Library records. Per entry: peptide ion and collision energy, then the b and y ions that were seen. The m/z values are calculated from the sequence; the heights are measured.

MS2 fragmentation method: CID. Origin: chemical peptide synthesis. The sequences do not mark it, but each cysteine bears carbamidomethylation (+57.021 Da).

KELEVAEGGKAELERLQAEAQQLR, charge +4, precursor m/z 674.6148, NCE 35
258.145	1	b2
371.229	1	b3
372.704	1	y6^2
500.271	1	b4
544.320	1	y4
556.801	2	b11^2
594.999	4	y15^3
599.340	3	b5
606.844	7	y10^2
614.006	2	y16^3
615.357	6	y5
627.674	2	b17^3
633.013	46	y17^3
694.367	4	b19^3
699.706	16	y19^3
718.046	2	b20^3
727.907	20	y12^2
732.729	19	y20^3
744.400	3	y6
760.733	1	b21^3
775.743	27	y21^3
792.429	26	y13^2
799.420	7	b7
803.419	2	b22^3
813.438	100	y22^3
815.437	4	y7
820.436	1	b15^2
827.947	53	y14^2
856.441	84	b8
876.978	1	b16^2
891.995	4	y15^2
913.463	4	b9
920.505	5	y16^2
949.016	16	y17^2
1013.537	10	y18^2
1041.047	2	b19^2
1041.557	3	b10
1049.056	12	y19^2
1056.580	1	y9
1098.590	4	y20^2
1163.111	3	y21^2